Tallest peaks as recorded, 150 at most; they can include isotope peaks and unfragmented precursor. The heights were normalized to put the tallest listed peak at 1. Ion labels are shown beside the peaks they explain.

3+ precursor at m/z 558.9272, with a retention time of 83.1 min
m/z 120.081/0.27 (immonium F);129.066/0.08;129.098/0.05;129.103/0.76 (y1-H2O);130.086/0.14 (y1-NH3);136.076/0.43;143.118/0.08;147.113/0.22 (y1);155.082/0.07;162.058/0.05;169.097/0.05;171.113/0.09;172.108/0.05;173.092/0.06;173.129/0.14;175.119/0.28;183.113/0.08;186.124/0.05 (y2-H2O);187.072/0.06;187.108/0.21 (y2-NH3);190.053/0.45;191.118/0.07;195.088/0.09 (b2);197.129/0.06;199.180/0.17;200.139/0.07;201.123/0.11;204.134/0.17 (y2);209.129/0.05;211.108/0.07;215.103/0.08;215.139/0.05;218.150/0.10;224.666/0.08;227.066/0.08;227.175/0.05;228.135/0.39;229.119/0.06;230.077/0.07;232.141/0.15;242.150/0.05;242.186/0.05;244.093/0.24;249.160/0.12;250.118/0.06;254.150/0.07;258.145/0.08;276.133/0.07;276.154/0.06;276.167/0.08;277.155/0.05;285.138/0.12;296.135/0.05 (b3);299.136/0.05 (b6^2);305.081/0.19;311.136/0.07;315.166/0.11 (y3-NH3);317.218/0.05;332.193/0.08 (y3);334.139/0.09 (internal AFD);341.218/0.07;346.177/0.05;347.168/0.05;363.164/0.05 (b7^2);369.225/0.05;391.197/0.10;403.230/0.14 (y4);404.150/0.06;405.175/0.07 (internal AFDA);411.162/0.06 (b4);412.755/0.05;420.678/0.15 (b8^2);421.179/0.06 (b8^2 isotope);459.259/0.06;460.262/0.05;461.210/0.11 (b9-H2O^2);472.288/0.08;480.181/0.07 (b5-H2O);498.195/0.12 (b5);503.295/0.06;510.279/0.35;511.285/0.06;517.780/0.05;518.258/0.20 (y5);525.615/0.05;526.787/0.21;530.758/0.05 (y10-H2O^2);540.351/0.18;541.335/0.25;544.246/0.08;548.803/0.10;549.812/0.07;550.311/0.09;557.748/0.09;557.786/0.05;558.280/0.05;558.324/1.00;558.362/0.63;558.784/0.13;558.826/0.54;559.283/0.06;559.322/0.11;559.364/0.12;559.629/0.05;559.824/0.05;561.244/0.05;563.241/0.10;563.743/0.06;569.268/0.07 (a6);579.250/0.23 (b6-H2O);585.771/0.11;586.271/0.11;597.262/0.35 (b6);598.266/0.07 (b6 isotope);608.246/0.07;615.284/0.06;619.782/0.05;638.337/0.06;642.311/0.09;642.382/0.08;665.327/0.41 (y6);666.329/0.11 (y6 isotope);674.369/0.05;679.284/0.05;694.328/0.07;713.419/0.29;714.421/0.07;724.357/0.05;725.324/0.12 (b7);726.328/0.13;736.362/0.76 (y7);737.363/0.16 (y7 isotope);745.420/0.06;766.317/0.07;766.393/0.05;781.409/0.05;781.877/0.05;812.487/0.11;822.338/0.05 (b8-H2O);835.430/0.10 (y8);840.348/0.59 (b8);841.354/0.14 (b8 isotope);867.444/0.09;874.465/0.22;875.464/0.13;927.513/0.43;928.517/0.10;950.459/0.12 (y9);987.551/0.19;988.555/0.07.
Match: GHTDSVQDVAFDAQGK
Confidence in the match: 0.99
Formula: C70H107N21O27
Precursor error: -2.8 ppm
Explained intensity: 33%
Bonds covered: 14 of 15
From protein: Lissencephaly-1 homolog (Lis-1, Q7KNS3)
Species: Drosophila melanogaster
Residues the ladder does not order: G1-H2
Probably mixed in: KLEELSQLR, charge 2, m/z 558.32; its peaks: 175.119 y1, 242.186 b2, 503.295 y4, 745.420 y6, 874.465 y7, 987.551 y8

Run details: Derived from Drosophila melanogaster. Recorded for this sample: strain: S2R+; material: cells; genotype: control knockdown (lacZ dsRNA). Digestion protease: trypsin. Run on Q Exactive Plus, fragmented with HCD.